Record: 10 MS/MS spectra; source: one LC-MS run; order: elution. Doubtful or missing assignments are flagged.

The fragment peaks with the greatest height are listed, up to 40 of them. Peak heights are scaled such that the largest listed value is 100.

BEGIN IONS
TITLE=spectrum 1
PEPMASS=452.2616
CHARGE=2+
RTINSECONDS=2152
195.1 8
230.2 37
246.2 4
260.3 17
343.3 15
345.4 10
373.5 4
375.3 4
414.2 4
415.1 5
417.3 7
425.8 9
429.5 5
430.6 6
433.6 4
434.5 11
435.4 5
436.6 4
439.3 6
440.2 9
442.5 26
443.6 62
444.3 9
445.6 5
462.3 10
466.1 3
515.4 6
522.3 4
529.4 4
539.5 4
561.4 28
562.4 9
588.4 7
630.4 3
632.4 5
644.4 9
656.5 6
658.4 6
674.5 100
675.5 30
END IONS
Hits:
1) TQLVSN[+0.9840]LK	near certain
PTMs: deamidation on N6
Species: Mus musculus
What each peak is: 230.2 [b2+], 260.3 [y2+], 343.3 [b3+], 375.3 [y3+], 443.6 [precursor-H2O++], 462.3 [y4+], 529.4 [b5+], 561.4 [y5+], 562.4 [y5+ isotope], 644.4 [b6+], 656.5 [y6-H2O+], 674.5 [y6+], 675.5 [y6+ isotope]

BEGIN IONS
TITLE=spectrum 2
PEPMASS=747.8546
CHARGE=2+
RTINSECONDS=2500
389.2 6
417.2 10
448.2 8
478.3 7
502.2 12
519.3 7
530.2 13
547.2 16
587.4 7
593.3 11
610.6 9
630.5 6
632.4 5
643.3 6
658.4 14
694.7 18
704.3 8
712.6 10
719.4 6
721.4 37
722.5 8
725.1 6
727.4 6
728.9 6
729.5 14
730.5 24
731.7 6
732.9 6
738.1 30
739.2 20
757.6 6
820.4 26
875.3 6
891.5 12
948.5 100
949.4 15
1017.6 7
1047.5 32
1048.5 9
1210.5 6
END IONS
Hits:
1) LGNYVGAVQDC[+71.0371]ER	likely
What each peak is: 448.2 [b4+], 478.3 [y3+], 519.3 [a5+], 530.2 [b5-NH3+], 547.2 [b5+], 587.4 [b6-NH3+], 593.3 [y4+], 658.4 [b7-NH3+], 704.3 [y5-NH3+], 721.4 [y5+], 722.5 [y5+ isotope], 757.6 [b8-NH3+], 820.4 [y6+], 891.5 [y7+], 948.5 [y8+], 949.4 [y8+ isotope], 1017.6 [b10+], 1047.5 [y9+], 1048.5 [y9+ isotope], 1210.5 [y10+]

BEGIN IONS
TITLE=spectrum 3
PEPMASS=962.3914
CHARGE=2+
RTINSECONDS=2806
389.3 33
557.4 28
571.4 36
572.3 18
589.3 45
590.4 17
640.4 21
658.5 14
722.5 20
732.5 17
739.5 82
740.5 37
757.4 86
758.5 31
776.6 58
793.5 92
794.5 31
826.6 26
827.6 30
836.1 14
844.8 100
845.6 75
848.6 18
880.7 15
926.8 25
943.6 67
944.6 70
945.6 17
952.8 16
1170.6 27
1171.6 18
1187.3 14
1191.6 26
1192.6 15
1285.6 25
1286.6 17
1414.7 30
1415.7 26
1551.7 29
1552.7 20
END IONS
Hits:
1) YAHHEDYQ[+0.9840]FC[+57.0215]YSFR	toss-up
2) YAHHEDYQFC[+57.0215]YSFR selected as M+1	long shot
The 1 Da shift has two readings: isotope or deamidation.
What each peak is (first sequence): 732.5 [y5+], 776.6 [y11++]

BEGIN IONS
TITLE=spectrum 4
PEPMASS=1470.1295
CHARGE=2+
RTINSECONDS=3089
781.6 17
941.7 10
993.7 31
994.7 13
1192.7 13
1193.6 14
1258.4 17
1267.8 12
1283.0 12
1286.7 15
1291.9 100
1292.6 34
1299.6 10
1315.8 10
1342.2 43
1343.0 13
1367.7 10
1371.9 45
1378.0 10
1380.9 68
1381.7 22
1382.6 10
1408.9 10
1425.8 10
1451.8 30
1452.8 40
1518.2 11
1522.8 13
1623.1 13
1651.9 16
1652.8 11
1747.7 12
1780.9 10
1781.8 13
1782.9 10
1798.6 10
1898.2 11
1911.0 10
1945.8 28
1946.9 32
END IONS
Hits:
1) SPATPQAKPDGAAGMAAEEEEDEYSGGLC[+57.0215] selected as M+1	very likely
PTMs: carbamidomethylation on C29
Species: Mus musculus
What each peak is: 781.6 [b8+], 993.7 [b10+], 994.7 [b10+ isotope], 1192.7 [b13+], 1291.9 [y25++], 1342.2 [y26++], 1378.0 [y27++], 1380.9 [b15+ or b28++], 1451.8 [b16+], 1522.8 [b17+], 1651.9 [b18+], 1652.8 [b18+ isotope], 1780.9 [b19+], 1781.8 [b19+ isotope], 1945.8 [y19+], 1946.9 [y19+ isotope]

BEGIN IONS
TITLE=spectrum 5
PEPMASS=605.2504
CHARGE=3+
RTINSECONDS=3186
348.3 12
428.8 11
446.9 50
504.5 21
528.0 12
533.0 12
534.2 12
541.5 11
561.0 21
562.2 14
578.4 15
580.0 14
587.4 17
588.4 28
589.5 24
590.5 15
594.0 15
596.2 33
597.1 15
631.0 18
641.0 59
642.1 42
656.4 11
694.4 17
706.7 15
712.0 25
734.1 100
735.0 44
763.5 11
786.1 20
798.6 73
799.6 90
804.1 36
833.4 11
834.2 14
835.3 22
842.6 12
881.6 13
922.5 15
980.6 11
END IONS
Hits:
1) FAEWC[+57.0215]LDYGEHGC[+71.0371]R	likely
What each peak is: 348.3 [b3+], 446.9 [y7++], 504.5 [y8++], 534.2 [b4+], 561.0 [y9++], 641.0 [y10++], 694.4 [b5+], 734.1 [y11++], 798.6 [y12++], 834.2 [y13++], 922.5 [b7+]

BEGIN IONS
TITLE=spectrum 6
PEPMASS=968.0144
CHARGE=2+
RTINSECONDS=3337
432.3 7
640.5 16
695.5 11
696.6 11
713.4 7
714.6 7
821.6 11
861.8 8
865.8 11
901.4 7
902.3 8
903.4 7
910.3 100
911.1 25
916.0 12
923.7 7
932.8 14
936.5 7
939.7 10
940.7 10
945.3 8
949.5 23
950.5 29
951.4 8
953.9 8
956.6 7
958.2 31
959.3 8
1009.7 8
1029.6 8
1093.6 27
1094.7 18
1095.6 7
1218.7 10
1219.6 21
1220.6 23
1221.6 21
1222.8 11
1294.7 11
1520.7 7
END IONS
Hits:
1) DPLNWSKPGEAVPEGPLK selected as M+1	very likely
PTMs: none
Species: Mus musculus
What each peak is: 640.5 [y6+], 695.5 [b6-H2O+], 696.6 [b13++ or b6-NH3+], 713.4 [b6+], 861.8 [y16++], 910.3 [y17++], 939.7 [y9+], 958.2 [precursor-H2O++], 1093.6 [y11+], 1094.7 [y11+ isotope], 1294.7 [b12+], 1520.7 [b14+]

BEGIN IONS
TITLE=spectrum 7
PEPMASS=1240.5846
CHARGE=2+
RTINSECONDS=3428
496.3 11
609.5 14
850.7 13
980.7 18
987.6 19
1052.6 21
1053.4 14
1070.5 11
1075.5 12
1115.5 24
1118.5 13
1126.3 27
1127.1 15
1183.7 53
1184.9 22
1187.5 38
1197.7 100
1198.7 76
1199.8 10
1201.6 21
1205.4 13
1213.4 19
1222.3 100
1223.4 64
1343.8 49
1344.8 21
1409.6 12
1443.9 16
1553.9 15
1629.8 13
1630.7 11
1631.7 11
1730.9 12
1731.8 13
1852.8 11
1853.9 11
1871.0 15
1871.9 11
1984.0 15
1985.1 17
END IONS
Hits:
1) EVFGSGTAC[+57.0215]QVC[+57.0215]PVHQILYEGK selected as M+1	very likely
PTMs: carbamidomethylation on C9 and carbamidomethylation on C12
Species: Mus musculus
What each peak is: 496.3 [y4+], 609.5 [y5+], 850.7 [y7+], 980.7 [y17++], 987.6 [y8+], 1052.6 [y19++], 1118.5 [b11-H2O+], 1126.3 [y20++], 1183.7 [y10+], 1184.9 [y10+ isotope], 1343.8 [y11+], 1344.8 [y11+ isotope], 1553.9 [y13-NH3+], 1629.8 [b15+], 1630.7 [b15+ isotope], 1730.9 [y14+], 1731.8 [y14+ isotope], 1871.0 [b17+], 1871.9 [b17+ isotope], 1984.0 [b18+], 1985.1 [b18+ isotope]

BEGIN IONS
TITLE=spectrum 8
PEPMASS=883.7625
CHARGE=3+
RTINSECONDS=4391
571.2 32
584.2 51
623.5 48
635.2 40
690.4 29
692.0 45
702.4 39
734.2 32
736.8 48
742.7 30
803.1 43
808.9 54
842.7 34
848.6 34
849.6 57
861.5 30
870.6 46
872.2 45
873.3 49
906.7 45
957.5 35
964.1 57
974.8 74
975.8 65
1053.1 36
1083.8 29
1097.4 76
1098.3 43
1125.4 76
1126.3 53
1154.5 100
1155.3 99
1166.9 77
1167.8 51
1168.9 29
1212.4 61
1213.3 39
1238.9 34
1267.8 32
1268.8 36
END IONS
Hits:
1) PEC[+71.0371]WDGEHDIETPYGLLHVVIR	long shot
What each peak is: 623.5 [y5+], 690.4 [y12-H2O++ or y12-NH3++], 692.0 [b11++], 702.4 [b5+], 742.7 [b12++], 849.6 [y7+], 906.7 [y8+], 957.5 [b16++], 974.8 [y17++], 1125.4 [y19++], 1166.9 [y10+], 1167.8 [y10+ isotope], 1212.4 [y20++], 1267.8 [y11+]

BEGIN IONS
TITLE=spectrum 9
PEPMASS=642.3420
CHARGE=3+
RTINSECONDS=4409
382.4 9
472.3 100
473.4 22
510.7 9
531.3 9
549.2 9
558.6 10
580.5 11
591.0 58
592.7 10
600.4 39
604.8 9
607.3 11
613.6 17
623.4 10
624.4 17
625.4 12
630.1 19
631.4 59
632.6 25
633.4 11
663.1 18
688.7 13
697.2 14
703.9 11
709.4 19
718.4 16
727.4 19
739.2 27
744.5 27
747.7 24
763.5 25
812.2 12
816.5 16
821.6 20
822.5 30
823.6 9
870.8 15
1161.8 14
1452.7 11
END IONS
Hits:
1) LAVFTVLC[+57.0215]EQYQPSLR selected as M+1	near certain
PTMs: carbamidomethylation on C8
Species: Mus musculus
What each peak is: 382.4 [y6++], 472.3 [y4+], 473.4 [y4+ isotope], 510.7 [y8++], 591.0 [y9++], 600.4 [y5+], 631.4 [b6+], 663.1 [b11++], 697.2 [y11++], 744.5 [b7+], 747.7 [y12++], 763.5 [y6+], 870.8 [y14++], 1161.8 [b10+], 1452.7 [b12+]

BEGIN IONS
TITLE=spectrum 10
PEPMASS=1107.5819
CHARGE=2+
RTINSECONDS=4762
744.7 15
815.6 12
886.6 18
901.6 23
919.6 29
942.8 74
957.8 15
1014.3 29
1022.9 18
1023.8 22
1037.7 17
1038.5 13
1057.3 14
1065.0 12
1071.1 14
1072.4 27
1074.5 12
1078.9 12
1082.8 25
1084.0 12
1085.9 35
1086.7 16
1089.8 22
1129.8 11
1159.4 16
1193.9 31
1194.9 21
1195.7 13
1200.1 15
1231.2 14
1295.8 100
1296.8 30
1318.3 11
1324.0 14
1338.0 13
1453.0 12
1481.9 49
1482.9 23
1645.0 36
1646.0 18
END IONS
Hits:
1) LGC[+57.0215]PAAYGEPLQAAASALGAAVR	very likely
PTMs: carbamidomethylation on C3
What each peak is: 744.7 [y8+], 815.6 [y9+], 886.6 [y10+], 901.6 [b9-H2O+], 919.6 [b9+], 942.8 [y20++], 957.8 [y11+], 1022.9 [y21++], 1085.9 [y12+], 1086.7 [y12+ isotope], 1129.8 [b11+], 1295.8 [y14+], 1296.8 [y14+ isotope], 1481.9 [y16+], 1482.9 [y16+ isotope], 1645.0 [y17+], 1646.0 [y17+ isotope]

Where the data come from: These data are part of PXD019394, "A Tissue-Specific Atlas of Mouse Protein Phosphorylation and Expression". The specimen is from Mus musculus. Part of a tissue atlas of mouse protein expression and phosphorylation across nine tissues. These runs hold brain protein expression profiled by GeLC-MS, with 12 gel slices, and testis phosphoproteome profiled by SCX fractionation and IMAC enrichment, with 12 fractions each injected twice. The protein sample was treated with trypsin for digestion. Acquired on LTQ Orbitrap with CID. Low-resolution MS/MS; allow 0.5 m/z on fragment masses.